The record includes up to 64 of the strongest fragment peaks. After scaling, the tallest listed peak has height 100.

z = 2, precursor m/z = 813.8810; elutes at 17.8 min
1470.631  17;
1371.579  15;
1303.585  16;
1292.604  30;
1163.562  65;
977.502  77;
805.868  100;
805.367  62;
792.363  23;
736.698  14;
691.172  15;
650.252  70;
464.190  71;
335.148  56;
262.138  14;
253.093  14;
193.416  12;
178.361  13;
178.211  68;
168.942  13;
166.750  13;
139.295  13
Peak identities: 335.148: y2 +C[Carbamidomethyl]R; 464.190: y3 +E; 650.252: y5 +AD; 1371.579: y12; 977.502: b9; 1163.562: b11 +AD; 1292.604: b12 +E; 805.367: parent-NH3++; 805.868: parent-NH3++ M+1
Ranking:
1) RVVATYATDADEC[Carbamidomethyl]R	90%
Mods: carbamidomethylation on C13 | Molecular formula: C66H107N21O25S | Monoisotopic mass: 1625.7468 Da | Bond coverage: 4 of 13 | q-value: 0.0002 | Protein: Uncharacterized protein (MSMEI_5730, I7GFU6) | Organism: Mycolicibacterium smegmatis | Neutral mass: 1625.747 Da | Stretches of unproven order: R1-V2, V3-D9, A10-D11, C13-R14

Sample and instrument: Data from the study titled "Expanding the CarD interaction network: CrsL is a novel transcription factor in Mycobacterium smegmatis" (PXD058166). The sample originates from Mycolicibacterium smegmatis. Recorded for this sample: material: cells; genotype: CarD-FLAG; treatment: anhydrotetracycline induction; dose: 1 ng/mL anhydrotetracycline; time: exponential phase (6 h); medium: Middlebrook 7H9 with 0.2% glycerol and 0.05% Tween 80; extract: anti-FLAG immunoprecipitation eluate. Protease used: trypsin. Run on Orbitrap Fusion Lumos, fragmented with HCD.